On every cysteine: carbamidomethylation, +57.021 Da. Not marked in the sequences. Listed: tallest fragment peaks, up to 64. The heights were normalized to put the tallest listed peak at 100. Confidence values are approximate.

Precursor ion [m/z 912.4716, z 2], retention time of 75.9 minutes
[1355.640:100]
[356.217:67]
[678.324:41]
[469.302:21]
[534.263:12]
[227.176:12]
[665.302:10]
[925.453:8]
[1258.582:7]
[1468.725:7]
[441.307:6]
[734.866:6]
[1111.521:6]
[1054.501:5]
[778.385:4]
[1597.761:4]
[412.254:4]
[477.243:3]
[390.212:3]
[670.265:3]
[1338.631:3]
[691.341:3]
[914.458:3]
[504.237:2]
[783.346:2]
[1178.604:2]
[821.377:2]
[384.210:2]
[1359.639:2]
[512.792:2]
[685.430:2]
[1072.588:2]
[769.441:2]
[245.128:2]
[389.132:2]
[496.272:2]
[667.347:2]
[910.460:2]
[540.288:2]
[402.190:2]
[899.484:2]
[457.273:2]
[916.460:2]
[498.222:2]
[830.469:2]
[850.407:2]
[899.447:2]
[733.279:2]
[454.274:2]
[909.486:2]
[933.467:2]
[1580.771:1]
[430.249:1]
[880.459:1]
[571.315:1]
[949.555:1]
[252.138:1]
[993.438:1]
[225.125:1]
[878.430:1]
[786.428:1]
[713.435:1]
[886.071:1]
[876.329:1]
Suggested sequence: LIELPFGEFLMGSASGR, probability 99%
Molecular formula: C83H130N20O24S | Matched intensity: 82% | Bond coverage: 12 of 16 | Stretches of unproven order: A14-R17
Ions assigned: [(390.212, "y4+"), (477.243, "y5+"), (534.263, "y6+"), (665.302, "y7+"), (778.385, "y8+"), (925.453, "y9+"), (1054.501, "y10+"), (1111.521, "y11+"), (1258.582, "y12+"), (1355.640, "y13+"), (678.324, "y13++"), (1468.725, "y14+"), (734.866, "y14++"), (1597.761, "y15+"), (227.176, "b2+"), (356.217, "b3+"), (469.302, "b4+"), (713.435, "b6+"), (899.484, "b8+"), (1338.631, "y13-NH3+"), (441.307, "a4+"), (685.430, "a6+"), (245.128, "int. PF"), (691.341, "int. PFGEFL")]

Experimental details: Sample from Arabidopsis thaliana. The digest was prepared with trypsin. Note that the instrument was maXis.